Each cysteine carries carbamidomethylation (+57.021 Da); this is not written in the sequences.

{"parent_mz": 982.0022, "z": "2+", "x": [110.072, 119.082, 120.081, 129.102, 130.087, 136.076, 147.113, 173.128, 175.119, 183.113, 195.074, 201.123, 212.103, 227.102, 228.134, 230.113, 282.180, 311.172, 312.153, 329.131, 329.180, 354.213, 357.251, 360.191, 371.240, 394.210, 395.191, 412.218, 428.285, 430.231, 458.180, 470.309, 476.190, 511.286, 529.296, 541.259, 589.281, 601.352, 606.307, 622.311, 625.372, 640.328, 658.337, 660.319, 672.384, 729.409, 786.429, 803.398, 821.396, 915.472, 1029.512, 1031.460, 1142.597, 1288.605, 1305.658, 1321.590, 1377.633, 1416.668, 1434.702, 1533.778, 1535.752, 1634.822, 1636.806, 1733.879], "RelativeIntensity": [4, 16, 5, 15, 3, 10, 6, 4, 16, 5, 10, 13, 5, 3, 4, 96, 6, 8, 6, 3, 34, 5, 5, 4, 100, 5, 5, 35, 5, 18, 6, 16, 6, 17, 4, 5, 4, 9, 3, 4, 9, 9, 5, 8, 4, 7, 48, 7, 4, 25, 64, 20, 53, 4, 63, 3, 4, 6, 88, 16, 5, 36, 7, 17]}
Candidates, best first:
1. TQVTVEYLNEGGAMVPVR (0.99)
Molecular formula: C85H139N23O28S
Intensity explained: 82%
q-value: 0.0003
Organism: Brachypodium distachyon
Residues the ladder does not order: T1-Q2, P16-V17
Peaks accounted for: 371.24 -> y3, 230.11 -> b2, 1434.70 -> y13, 1029.51 -> y10, 1305.66 -> y12, 1142.60 -> y11, 786.43 -> y8, 1634.82 -> y15, 412.22 -> b4-H2O, 329.18 -> b3, 915.47 -> y9, 430.23 -> b4, 1733.88 -> y16, 511.29 -> b5-H2O, 470.31 -> y4, 175.12 -> y1, 1533.78 -> y14, 201.12 -> internal-VT, 136.08 -> Imm-Y, 640.33 -> b6-H2O, 601.35 -> y5, 311.17 -> b3-H2O, 803.40 -> b7-H2O, 729.41 -> y7, 312.15 -> b3-NH3, 183.11 -> internal-VT-H2O, 658.34 -> b6, 354.21 -> y3-NH3, 212.10 -> b2-H2O, 529.30 -> b5, 672.38 -> y6, 228.13 -> internal-QV, 173.13 -> internal-VT-CO, 821.40 -> b7

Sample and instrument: Sample species: Brachypodium distachyon. Digestion protease: trypsin. Spectrometer: Q Exactive HF. Fragments with a clear isotope pattern were recalculated as singly charged ions.